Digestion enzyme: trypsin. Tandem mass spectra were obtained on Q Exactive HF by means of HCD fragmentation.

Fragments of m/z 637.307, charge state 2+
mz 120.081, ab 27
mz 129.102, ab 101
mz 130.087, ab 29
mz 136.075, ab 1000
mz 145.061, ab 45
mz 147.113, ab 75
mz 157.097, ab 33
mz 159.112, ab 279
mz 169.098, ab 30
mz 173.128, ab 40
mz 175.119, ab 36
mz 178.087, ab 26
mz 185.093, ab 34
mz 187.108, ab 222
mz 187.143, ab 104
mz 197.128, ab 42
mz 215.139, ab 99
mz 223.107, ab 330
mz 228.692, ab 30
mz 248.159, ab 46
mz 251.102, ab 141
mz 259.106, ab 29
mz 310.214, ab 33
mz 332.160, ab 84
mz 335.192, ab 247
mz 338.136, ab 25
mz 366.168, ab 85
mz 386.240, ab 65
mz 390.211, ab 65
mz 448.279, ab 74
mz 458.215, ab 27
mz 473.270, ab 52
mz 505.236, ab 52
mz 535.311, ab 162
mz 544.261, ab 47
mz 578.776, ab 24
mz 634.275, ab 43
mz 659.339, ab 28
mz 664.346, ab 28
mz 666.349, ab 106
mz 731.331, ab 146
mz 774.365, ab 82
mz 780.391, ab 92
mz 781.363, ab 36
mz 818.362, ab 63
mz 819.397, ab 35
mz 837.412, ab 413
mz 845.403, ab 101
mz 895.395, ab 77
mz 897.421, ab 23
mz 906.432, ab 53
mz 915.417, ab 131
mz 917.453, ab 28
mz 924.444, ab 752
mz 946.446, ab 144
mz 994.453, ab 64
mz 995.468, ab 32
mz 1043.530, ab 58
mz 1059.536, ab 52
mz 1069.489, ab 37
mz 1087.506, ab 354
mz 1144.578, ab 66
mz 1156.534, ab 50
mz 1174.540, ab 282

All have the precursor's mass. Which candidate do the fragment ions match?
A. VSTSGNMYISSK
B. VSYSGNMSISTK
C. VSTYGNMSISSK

VSYSGNMSISTK, listed as B.

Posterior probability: 99%
Peaks accounted for:
ion	m/z
imm. Y	136.08
y9	924.44
y8	837.41
y10	1087.51
int. SY-CO	223.11
y11	1174.54
a2	159.11
y3	335.19
b2	187.11
y5	535.31
int. SY	251.10
y6	666.35
y1-H2O	129.10
y7	780.39
b3-H2O	332.16
y1	147.11
y4	448.28
y9-H2O	906.43
y11-H2O	1156.53
y10^2+	544.26
y2	248.16
int. SG	145.06
y10-H2O	1069.49
y8-H2O	819.40
b2-H2O	169.10
int. SGN	259.11
y1-NH3	130.09
int. SYS	338.14